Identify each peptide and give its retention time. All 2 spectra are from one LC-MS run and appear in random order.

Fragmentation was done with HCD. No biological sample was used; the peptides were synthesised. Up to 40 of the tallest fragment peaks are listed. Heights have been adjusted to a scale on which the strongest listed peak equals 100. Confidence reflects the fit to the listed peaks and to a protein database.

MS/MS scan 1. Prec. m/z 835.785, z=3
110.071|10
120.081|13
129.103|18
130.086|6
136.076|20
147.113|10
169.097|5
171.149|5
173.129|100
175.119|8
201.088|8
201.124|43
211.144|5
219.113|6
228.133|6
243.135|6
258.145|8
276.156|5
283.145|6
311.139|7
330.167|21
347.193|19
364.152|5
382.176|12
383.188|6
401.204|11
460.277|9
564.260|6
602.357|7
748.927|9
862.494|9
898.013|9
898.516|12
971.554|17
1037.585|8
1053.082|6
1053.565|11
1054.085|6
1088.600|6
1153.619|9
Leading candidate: SLEAYFAVQPRPSSEKIAAIAEK (confidence 99%)
Ion assignments: F immonium at 120.081; y1-18 at 129.103; y1-17 at 130.086; Y immonium at 136.076; y1 at 147.113; a2 at 173.129; int. EA at 201.088; b2 at 201.124; int. FA at 219.113; int. VQ at 228.133; int. LE at 243.135; y2-18 at 258.145; y2 at 276.156; int. YF-28 at 283.145; int. YF at 311.139; b3 at 330.167; y3 at 347.193; int. EAY at 364.152; int. AYF at 382.176; b4-18 at 383.188; b4 at 401.204; y4 at 460.277; b5 at 564.260; y6 at 602.357; y14^2 at 748.927; y16^2 at 862.494; y17^2 at 898.013; y17^2+i at 898.516; y18^2 at 971.554; y19^2 at 1053.082; y20^2 at 1088.600
tR = 39.8 min

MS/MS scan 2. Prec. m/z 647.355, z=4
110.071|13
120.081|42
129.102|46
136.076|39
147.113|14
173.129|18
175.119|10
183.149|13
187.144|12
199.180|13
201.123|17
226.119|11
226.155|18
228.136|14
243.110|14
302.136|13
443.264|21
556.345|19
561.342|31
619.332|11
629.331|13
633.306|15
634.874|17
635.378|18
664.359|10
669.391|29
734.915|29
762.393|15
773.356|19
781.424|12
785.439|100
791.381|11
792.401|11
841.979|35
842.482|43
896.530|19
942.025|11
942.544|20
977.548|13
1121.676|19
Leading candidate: INQNYASIITEAFPKPKDIPQAK (confidence 99%)
Ion assignments: F immonium at 120.081; y1-18 at 129.102; Y immonium at 136.076; y1 at 147.113; y2-17 at 201.123; int. PQ at 226.119; int. PK at 226.155; b2 at 228.136; int. NQ at 243.110; int. TEA at 302.136; y4 at 443.264; y5 at 556.345; y10^2 at 561.342; b5 at 633.306; y11^2 at 634.874; y11^2+i at 635.378; y13^2 at 734.915; b7-18 at 773.356; y14^2 at 785.439; b7 at 791.381; y15^2 at 841.979; y15^2+i at 842.482; y8 at 896.530; y17^2 at 942.025; y18^2 at 977.548; y10 at 1121.676
tR = 44.3 min